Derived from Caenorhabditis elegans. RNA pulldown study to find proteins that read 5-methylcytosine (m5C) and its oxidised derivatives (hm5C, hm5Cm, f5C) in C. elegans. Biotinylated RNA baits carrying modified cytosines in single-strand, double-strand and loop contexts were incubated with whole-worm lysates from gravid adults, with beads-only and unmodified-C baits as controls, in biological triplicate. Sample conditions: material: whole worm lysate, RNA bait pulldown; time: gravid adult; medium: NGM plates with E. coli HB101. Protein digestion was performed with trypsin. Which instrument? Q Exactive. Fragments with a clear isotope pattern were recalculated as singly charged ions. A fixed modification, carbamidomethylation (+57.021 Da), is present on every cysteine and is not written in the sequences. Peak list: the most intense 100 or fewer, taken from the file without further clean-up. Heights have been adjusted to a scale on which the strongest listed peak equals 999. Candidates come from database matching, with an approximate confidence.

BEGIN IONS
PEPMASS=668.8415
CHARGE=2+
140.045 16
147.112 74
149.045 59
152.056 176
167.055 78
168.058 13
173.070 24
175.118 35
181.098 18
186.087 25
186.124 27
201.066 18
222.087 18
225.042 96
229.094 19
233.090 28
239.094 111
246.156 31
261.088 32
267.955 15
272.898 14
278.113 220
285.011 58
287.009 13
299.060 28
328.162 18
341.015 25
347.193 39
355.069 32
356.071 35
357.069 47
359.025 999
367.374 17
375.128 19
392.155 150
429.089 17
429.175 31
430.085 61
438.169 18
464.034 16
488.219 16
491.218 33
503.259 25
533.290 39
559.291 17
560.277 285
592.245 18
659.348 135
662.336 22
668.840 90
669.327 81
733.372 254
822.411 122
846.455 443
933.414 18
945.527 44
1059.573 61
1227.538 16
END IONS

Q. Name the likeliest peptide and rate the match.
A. YNNVIAESVAEK, 0.99

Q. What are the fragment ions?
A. 147.112 y1; 261.088 b2-NH3; 278.113 b2; 328.162 int NNV; 347.193 y3; 375.128 b3-NH3; 392.155 b3; 491.218 b4; 533.290 y5; 662.336 y6; 668.840 precursor++; 733.372 y7; 846.455 y8; 945.527 y9; 1059.573 y10

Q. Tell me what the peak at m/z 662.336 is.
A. That's y6 at m/z 662.336, in other words the last 6 residues (ESVAEK), charge 1+.

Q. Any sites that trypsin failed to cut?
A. Missed sites: 0.